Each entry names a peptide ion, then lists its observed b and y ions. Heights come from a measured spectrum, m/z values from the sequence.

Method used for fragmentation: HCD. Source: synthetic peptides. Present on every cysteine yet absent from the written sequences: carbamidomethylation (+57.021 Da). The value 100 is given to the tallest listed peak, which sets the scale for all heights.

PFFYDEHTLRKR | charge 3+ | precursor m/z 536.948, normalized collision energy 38
175.119 89 y1
245.128 39 b2
303.214 12 y2
392.197 3 b3
405.756 37 y6^2+
459.315 2 y3
470.278 82 y7^2+
527.791 23 y8^2+
572.399 3 y4
609.323 40 y9^2+
673.447 6 y5
682.857 100 y10^2+
756.391 76 y11^2+
939.548 2 y7
1054.575 3 y8

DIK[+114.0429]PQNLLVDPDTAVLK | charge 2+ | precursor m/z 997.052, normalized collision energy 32
147.113 5 y1
229.118 3 b2
260.197 10 y2
359.265 6 y3
430.302 6 y4
471.256 75 b3
531.350 15 y5
649.372 2 y12^2+
696.367 2 b5
743.430 100 y7
761.927 8 y14^2+
858.457 36 y8
882.996 11 y15^2+
923.495 5 b7
957.525 27 y9
1036.579 4 b8
1070.609 29 y10
1183.693 13 y11
1297.736 15 y12
1425.795 2 y13
1522.848 58 y14

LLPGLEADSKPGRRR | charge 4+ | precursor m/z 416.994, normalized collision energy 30
227.175 12 b2
348.200 3 y9^3+
391.215 1 y10^3+
428.909 5 y11^3+
447.916 18 y12^3+
480.267 100 y13^3+
521.797 9 y9^2+
586.318 17 y10^2+
642.860 12 y11^2+
671.371 41 y12^2+

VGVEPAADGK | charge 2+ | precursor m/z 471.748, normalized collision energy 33
147.113 19 y1
157.097 21 b2
204.134 17 y2
231.121 2 y5^2+
256.166 13 b3
279.648 9 y6^2+
319.161 17 y3
385.208 4 b4
390.198 18 y4
461.235 11 y5
482.261 1 b5
558.288 100 y6
687.331 18 y7
786.399 6 y8
843.421 30 y9

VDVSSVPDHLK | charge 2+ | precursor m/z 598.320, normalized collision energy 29
147.113 13 y1
215.103 48 b2
260.197 4 y2
314.171 14 b3
397.256 12 y3
401.203 5 b4
441.738 6 y8^2+
491.272 7 y9^2+
512.283 4 y4
548.785 3 y10^2+
609.336 87 y5
708.404 18 y6
795.436 48 y7
882.468 100 y8
981.536 26 y9
1096.563 17 y10

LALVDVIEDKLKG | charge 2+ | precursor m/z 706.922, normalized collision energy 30
185.128 86 b2
204.134 22 y2
298.213 98 b3
317.218 9 y3
397.281 17 b4
445.313 20 y4
508.785 5 y9^2+
512.308 23 b5
558.319 15 y10^2+
560.340 14 y5
611.376 15 b6
614.861 45 y11^2+
650.380 24 y12^2+
689.383 36 y6
724.460 6 b7
802.467 50 y7
901.535 27 y8
1016.562 100 y9
1096.625 5 b10
1115.631 57 y10
1209.709 10 b11
1228.715 16 y11

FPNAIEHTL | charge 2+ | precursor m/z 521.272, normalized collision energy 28
132.102 3 y1
233.150 16 y2
245.128 14 b2
359.171 6 b3
370.208 10 y3
399.211 1 y7^2+
405.201 14 b7^2+
430.208 9 b4
447.738 100 y8^2+
455.725 16 b8^2+
499.251 11 y4
543.293 3 b5
612.335 12 y5
672.335 7 b6
683.372 15 y6
797.415 35 y7
809.394 9 b7
894.468 15 y8

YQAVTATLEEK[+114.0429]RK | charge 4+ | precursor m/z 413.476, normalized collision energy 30
147.113 12 y1
273.180 5 y3^2+
292.129 89 b2
337.701 14 y4^2+
339.861 3 y7^3+
363.166 81 b3
402.222 34 y5^2+
430.245 26 y10^3+
458.764 79 y6^2+
462.235 20 b4
509.288 100 y7^2+
544.807 60 y8^2+
545.352 19 y3
563.282 9 b5
595.330 36 y9^2+
634.320 5 b6
674.394 50 y4
803.437 70 y5
916.521 16 y6
1017.569 7 y7

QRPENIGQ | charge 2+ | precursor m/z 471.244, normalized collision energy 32
147.076 47 y1
204.098 47 y2
285.167 22 b2
313.156 8 b5^2+
511.262 10 b4
625.305 100 b5
738.389 27 b6
795.411 45 b7

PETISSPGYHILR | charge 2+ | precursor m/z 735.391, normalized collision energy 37
175.119 17 y1
227.103 74 b2
288.203 9 y2
328.150 63 b3
401.287 7 y3
428.245 7 y7^2+
441.234 2 b4
528.266 1 b5
538.346 10 y4
701.409 2 y5
758.431 10 y6
855.484 83 y7
942.516 42 y8
1029.548 100 y9
1142.632 27 y10
1243.679 40 y11
1372.722 10 y12